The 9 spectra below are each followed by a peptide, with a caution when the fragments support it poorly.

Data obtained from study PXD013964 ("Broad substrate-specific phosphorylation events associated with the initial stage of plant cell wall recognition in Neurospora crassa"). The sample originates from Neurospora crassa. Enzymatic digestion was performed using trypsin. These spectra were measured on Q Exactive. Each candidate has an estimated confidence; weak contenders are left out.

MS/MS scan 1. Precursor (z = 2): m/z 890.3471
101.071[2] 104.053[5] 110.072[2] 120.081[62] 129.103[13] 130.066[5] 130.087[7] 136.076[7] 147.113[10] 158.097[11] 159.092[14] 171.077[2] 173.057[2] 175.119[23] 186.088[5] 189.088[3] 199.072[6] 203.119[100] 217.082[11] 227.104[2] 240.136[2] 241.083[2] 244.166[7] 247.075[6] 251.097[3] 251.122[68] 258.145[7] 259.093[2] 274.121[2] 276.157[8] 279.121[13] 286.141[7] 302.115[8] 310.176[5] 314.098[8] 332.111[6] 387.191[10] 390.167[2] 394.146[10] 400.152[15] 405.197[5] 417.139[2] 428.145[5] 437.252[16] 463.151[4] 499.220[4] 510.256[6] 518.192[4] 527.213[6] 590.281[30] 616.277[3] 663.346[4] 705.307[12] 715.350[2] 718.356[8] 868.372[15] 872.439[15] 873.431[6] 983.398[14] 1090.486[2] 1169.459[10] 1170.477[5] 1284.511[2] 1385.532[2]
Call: not identified

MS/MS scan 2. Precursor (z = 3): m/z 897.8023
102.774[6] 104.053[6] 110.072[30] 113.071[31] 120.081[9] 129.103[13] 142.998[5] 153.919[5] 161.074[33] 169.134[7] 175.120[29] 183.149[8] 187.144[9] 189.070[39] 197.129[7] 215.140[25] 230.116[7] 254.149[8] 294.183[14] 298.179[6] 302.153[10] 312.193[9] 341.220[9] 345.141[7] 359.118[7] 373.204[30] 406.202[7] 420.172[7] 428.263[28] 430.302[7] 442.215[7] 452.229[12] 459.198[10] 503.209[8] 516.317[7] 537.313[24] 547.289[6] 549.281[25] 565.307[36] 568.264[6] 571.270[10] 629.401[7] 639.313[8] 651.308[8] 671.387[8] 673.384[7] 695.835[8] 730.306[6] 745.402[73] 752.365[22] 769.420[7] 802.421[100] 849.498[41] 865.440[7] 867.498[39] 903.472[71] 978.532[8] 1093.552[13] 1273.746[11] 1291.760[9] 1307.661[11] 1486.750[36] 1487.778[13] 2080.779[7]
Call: no peptide assigned

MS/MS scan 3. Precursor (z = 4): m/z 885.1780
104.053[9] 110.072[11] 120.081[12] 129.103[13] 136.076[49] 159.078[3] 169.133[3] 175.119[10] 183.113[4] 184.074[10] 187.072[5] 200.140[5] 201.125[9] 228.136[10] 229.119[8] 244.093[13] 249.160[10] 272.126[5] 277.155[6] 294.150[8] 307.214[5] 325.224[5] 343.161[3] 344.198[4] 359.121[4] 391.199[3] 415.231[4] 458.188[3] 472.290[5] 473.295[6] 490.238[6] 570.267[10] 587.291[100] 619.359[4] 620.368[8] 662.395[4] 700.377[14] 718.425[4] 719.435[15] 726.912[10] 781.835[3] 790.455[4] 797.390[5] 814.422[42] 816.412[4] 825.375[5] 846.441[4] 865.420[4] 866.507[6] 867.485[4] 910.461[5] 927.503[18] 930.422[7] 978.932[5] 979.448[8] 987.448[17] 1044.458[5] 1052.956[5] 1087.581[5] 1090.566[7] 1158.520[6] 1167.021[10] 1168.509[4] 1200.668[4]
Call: unknown

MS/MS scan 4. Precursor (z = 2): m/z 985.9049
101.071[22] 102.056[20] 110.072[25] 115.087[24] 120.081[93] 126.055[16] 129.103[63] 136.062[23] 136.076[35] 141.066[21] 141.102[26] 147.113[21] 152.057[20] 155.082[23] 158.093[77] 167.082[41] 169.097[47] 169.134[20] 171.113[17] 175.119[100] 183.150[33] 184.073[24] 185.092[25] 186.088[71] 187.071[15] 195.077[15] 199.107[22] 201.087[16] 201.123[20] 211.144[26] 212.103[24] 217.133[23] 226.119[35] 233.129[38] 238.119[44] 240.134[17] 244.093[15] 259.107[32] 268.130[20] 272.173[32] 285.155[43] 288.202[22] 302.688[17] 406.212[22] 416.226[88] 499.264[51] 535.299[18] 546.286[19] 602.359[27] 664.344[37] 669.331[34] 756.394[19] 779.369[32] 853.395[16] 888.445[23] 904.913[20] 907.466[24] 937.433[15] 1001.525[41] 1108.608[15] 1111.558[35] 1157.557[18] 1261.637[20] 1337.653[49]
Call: MT(+79.97)M(+15.99)SSPEGFKDENVFR (confidence 0.40) / M(+15.99)T(+79.97)MSSPEGFKDENVFR (confidence 0.35) / M(+15.99)TMSS(+79.97)PEGFKDENVFR (confidence 0.10) / M(+15.99)TMS(+79.97)SPEGFKDENVFR (confidence 0.05)
These differ only in where the modification sits.
Ion assignments (best match): 175.119 y1, 120.081 Imm-F, 158.093 y1-NH3, 1337.653 y11, 664.344 y5, 1111.558 y9, 669.331 y11++, 779.369 y6, 907.466 y7, 102.056 Imm-E, 535.299 y4

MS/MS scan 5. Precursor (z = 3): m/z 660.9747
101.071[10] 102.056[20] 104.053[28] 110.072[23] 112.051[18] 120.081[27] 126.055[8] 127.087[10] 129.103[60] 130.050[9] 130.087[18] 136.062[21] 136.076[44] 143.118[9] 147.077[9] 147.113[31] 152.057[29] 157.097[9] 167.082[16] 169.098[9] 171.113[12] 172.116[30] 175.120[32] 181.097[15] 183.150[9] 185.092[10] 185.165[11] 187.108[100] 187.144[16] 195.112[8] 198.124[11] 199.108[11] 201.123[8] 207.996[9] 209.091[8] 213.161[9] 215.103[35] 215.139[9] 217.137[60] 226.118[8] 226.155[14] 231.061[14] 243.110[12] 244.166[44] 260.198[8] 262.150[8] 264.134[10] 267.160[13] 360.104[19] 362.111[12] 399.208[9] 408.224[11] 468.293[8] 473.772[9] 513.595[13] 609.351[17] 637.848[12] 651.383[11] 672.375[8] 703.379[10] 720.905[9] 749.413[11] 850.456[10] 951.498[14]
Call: NQYTFDS(+79.97)VPPTPGPGVPK (confidence 0.55) / NQYT(+79.97)FDSVPPTPGPGVPK (confidence 0.15) / NQY(+79.97)TFDSVPPTPGPGVPK (confidence 0.15) / NQYTFDSVPPT(+79.97)PGPGVPK (confidence 0.05)
These differ only in where the modification sits.
Ion assignments (best match): 129.103 y1-H2O, 136.076 Imm-Y, 244.166 y2, 147.113 y1, 120.081 Imm-F, 130.087 y1-NH3, 226.155 y2-H2O, 243.110 b2, 651.383 y7, 101.071 Imm-Q, 473.772 y10++

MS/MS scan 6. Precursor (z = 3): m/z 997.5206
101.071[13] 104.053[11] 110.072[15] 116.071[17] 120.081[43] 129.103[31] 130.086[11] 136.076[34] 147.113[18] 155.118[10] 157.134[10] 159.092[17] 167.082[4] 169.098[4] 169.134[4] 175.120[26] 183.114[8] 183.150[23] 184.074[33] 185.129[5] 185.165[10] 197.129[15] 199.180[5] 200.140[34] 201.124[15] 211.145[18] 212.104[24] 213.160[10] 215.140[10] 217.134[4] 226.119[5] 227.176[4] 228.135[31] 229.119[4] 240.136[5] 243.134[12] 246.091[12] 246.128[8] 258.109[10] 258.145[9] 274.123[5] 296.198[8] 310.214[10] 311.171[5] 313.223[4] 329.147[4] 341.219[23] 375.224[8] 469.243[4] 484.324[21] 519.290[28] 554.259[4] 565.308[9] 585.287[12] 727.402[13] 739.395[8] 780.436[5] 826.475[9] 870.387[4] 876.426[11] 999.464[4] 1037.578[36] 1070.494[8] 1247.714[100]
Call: NLIEDLGDEAVM(+15.99)NEAIPLPNVNEPVLR (confidence 0.90)
Modifications: oxidation on M12 | Chemical formula: C129H212N34O45S
Ion assignments: 1247.714 y11, 1037.578 y9, 200.140 a2, 228.135 b2, 519.290 y9++, 175.120 y1, 341.219 b3, 484.324 y4, 727.402 y6, 585.287 b5, 104.053 Imm-M, 310.214 int. PVL, 826.475 y7, 1070.494 b10, 311.171 int. PNV, 313.223 a3, 999.464 b9, 554.259 int. PNVNE

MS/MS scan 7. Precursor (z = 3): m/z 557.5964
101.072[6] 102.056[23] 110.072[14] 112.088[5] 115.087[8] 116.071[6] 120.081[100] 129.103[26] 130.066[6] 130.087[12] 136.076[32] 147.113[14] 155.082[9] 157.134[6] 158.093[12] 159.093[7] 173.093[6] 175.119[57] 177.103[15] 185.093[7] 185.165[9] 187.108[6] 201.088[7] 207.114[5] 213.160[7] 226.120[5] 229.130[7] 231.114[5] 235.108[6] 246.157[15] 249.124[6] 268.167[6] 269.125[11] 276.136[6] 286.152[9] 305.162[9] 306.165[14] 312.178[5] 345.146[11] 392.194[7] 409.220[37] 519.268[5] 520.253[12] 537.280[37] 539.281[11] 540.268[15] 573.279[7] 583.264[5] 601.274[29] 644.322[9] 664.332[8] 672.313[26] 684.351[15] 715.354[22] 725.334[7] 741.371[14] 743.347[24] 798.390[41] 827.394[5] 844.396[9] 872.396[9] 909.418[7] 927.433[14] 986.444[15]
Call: not identified

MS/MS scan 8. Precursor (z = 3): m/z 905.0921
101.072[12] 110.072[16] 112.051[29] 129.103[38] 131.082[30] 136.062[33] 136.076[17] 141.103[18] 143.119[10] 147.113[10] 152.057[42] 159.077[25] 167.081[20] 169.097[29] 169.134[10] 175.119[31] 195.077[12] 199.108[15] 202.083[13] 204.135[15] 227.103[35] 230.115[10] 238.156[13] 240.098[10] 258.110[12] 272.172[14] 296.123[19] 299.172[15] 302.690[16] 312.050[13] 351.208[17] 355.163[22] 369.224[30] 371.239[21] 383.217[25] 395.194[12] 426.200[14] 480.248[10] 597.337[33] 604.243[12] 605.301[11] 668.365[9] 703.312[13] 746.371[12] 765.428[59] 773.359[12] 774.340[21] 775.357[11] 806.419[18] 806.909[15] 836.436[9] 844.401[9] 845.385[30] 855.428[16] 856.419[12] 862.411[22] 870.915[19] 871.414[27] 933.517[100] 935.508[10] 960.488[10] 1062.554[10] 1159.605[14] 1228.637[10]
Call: EQEQPPREPGPGTEAHNEETEVPR (confidence 0.35)
Ion assignments: 175.119 y1, 871.414 b16++ isotope, 371.239 y3, 870.915 b16++, 110.072 Imm-H, 272.172 y2, 101.072 Imm-Q, 258.110 b2, 230.115 a2, 240.098 b2-H2O

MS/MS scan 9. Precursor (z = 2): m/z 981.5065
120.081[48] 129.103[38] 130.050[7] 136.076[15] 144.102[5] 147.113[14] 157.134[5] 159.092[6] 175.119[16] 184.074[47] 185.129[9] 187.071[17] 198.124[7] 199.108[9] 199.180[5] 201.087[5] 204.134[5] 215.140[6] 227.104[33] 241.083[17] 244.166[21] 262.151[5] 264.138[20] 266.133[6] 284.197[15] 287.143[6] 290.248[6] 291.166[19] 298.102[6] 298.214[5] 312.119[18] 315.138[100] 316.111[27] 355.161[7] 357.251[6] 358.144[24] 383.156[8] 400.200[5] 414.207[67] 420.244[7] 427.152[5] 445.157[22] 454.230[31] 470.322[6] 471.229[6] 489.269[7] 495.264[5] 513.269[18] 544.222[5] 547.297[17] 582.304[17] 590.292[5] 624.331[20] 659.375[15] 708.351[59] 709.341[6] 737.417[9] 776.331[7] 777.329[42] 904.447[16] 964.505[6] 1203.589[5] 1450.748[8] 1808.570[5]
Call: unknown